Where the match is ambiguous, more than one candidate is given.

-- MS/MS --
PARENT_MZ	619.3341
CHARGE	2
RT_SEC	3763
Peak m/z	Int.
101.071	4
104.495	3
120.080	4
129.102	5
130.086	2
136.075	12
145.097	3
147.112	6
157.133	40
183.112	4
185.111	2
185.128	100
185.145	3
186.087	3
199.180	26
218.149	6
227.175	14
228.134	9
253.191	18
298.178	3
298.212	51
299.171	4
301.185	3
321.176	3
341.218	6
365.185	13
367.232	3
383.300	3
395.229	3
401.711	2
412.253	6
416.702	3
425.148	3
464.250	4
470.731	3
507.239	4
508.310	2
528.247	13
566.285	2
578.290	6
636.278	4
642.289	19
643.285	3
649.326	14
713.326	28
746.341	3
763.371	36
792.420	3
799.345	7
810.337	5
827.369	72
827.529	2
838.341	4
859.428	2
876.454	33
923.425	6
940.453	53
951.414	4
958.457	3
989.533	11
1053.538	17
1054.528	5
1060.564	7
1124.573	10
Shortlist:
1) IAILNANYM[Oxidation]AK (prob. 0.99)
Modifications: oxidation on M9 | Chemical formula: C55H92N14O16S | Monoisotopic mass: 1236.6536 Da | Error: +0.0 ppm | Explained intensity: 85% | Bond coverage: 10 of 10 | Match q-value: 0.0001 | Taxon: Marchantia polymorpha
Annotation: 129.10 is y1-H2O | 130.09 is y1-NH3 | 136.08 is immonium Y | 147.11 is y1 | 157.13 is a2 | 185.13 is b2 | 186.09 is int NA | 199.18 is int IL-CO | 218.15 is y2 | 227.18 is int IL | 228.13 is int LN | 298.21 is b3 | 299.17 is int LNA | 301.19 is y3-CH4SO | 341.22 is int ILN | 365.19 is y3 | 412.25 is int AILN | 425.15 is int NYM[Oxidation] | 464.25 is y4-CH4SO | 470.73 is y8^2+ | 508.31 is b5-NH3 | 528.25 is y4 | 578.29 is y5-CH4SO | 642.29 is y5 | 649.33 is y6-CH4SO | 713.33 is y6 | 763.37 is y7-CH4SO | 810.34 is y7-NH3 | 827.37 is y7 | 876.45 is y8-CH4SO | 923.43 is y8-NH3 | 940.45 is y8 | 989.53 is y9-CH4SO | 1053.54 is y9 | 1124.57 is y10

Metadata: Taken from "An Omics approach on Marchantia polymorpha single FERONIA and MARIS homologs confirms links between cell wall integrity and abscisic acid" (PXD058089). The sample derives from Marchantia polymorpha. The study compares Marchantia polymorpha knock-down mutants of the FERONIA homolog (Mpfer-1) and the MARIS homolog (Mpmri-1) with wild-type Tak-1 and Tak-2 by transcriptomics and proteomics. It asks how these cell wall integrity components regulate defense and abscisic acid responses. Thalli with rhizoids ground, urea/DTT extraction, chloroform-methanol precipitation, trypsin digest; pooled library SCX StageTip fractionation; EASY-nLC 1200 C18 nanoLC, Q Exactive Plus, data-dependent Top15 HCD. Sample details: run type: fraction series; material: thallus with rhizoids; pooled conditions: Tak-1, Tak-2, Mpfer-1, Mpmri-1; extract: strong cation exchange fractionation; fraction: SCX fraction 7. Digestion of the proteins employed trypsin. Instrument: Q Exactive Plus (fragmentation by HCD).